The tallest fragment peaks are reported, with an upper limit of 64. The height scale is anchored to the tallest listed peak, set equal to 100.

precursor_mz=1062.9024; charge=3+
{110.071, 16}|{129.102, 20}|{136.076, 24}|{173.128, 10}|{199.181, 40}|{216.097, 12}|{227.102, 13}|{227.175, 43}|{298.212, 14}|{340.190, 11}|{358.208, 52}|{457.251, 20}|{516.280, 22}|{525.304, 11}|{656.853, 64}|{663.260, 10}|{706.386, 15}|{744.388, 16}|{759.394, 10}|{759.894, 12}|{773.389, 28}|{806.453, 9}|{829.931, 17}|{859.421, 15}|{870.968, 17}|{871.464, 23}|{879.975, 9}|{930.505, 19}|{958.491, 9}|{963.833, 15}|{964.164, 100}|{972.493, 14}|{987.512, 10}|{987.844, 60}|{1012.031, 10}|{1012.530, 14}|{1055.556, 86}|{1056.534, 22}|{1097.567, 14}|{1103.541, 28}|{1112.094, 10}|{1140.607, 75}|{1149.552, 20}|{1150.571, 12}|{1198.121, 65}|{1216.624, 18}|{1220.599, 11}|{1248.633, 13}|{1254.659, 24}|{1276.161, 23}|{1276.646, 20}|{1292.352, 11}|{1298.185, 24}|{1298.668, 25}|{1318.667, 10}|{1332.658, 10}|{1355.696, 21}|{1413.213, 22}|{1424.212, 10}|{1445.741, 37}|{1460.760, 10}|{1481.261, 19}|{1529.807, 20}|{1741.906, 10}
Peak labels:
358.208 → y(3)
516.280 → y(5)
744.388 → y(7)
859.421 → y(8)
972.493 → y(9)
1103.541 → y(10)
1216.624 → y(11)
870.968 → y(16)++
963.833 → y(27)+++
987.512 → y(28)+++
227.175 → b(2)
298.212 → b(3)
129.102 → y(1)-H2O
199.181 → a(2)
525.304 → PAIDK internal
110.071 → imm(H)
871.464 → y(16)++ 13C
Potential peptides: {"IIAPEISGHDATLQPAIDKIMIDLDGTPNK": 0.90}
Calculated monoisotopic mass: 3185.6642 Da
Precursor error: +6.6 ppm
Intensity explained: 25%
Cleavages seen: 10 of 29
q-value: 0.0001
From protein: Enolase (eno, A0AAX0WI26)
Protein positions: 76-105
Organism: Akkermansia muciniphila
Measured neutral mass: 3185.685 Da

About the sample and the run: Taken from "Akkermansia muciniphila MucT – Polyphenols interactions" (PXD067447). Species sampled: Akkermansia muciniphila ATCC BAA-835. The digestion used trypsin. The fragmentation method was HCD, and the measurements were made on Orbitrap Exploris 480.